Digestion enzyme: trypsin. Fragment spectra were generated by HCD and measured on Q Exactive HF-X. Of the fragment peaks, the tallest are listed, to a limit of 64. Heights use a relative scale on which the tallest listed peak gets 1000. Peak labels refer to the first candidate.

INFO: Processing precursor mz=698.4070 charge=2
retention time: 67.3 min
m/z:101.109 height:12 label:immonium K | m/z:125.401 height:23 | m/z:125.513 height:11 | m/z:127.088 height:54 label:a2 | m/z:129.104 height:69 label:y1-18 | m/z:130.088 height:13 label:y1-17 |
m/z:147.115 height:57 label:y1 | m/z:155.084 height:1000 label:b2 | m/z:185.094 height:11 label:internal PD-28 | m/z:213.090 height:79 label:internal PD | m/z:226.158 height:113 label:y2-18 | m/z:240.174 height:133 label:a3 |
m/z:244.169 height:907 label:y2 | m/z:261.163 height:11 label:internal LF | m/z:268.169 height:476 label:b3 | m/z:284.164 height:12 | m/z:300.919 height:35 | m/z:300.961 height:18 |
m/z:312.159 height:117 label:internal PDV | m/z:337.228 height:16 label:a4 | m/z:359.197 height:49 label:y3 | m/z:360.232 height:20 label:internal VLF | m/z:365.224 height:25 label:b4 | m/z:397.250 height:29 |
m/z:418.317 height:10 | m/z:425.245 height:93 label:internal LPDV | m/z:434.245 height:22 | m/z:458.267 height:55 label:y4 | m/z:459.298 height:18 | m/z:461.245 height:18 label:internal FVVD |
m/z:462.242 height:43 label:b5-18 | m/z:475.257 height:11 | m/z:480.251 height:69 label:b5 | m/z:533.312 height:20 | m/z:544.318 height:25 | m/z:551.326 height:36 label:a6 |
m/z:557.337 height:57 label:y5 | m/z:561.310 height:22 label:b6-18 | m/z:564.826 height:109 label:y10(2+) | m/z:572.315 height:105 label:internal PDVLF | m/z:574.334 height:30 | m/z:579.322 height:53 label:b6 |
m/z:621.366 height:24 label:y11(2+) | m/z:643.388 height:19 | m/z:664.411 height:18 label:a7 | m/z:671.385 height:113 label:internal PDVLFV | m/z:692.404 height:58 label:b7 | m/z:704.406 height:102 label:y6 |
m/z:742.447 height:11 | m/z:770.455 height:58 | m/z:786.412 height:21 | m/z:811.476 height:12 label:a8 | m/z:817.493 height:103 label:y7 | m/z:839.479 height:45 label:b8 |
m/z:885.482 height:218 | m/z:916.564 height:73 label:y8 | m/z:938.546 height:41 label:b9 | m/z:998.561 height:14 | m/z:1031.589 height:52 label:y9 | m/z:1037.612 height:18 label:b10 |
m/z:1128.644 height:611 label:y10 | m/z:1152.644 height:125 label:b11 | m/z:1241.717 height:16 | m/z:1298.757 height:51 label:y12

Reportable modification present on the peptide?
No, none.

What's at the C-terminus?
Lysine [K].

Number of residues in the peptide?
13 residues long.

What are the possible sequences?
- PGLPDVLFVVDPK [confident]

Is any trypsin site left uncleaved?
No site was missed.

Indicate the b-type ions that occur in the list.
b2, b3, b4, b5, b6, b7, b8, b9, b10 and b11.

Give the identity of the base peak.
Peak m/z 155.084 -> b2: the first 2 residues (PG), charge 1+.

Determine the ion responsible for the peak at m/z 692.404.
What appears at m/z 692.404 is b7, namely the first 7 residues (PGLPDVL), charge 1+.